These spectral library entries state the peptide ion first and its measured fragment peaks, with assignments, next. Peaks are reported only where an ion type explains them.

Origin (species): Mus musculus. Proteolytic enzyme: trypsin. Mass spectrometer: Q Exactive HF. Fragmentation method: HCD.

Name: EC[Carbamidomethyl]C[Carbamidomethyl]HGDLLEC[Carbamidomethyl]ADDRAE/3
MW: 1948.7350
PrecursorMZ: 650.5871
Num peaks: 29
148.061 10 y1
199.181 6 LL-CO internal
215.139 5 LE-CO internal
227.175 6 LL internal
243.135 7 LE internal
272.070 17 b2-H2O
290.081 5 b2
371.109 8 b6-H2O²⁺
375.199 24 y3
409.657 5 y7-H2O²⁺
418.665 15 y7²⁺
436.656 8 b7²⁺
470.146 5 C[Carbamidomethyl]HGD internal
490.227 61 y4
569.160 7 b4-H2O
605.254 74 y5
676.290 66 y6
741.210 47 b6-H2O
759.219 30 b6
836.322 100 y7
844.308 11 a7
854.296 40 b7-H2O
872.305 64 b7
947.355 20 y8-H2O
965.365 50 y8
985.387 26 b8
1096.419 6 b9-H2O
1097.418 6 b9-H2O 13C
1114.432 18 b9
How sure: 0.99

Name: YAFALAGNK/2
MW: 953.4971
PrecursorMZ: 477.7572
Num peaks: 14
147.113 22 y1
207.113 100 a2
235.108 49 b2
261.156 10 y2
290.150 7 AFA internal
318.178 34 y3
332.197 15 FAL internal
382.177 7 b3
389.215 32 y4
453.211 10 b4
502.299 37 y5
573.337 35 y6
720.404 69 y7
791.442 30 y8
How sure: 0.99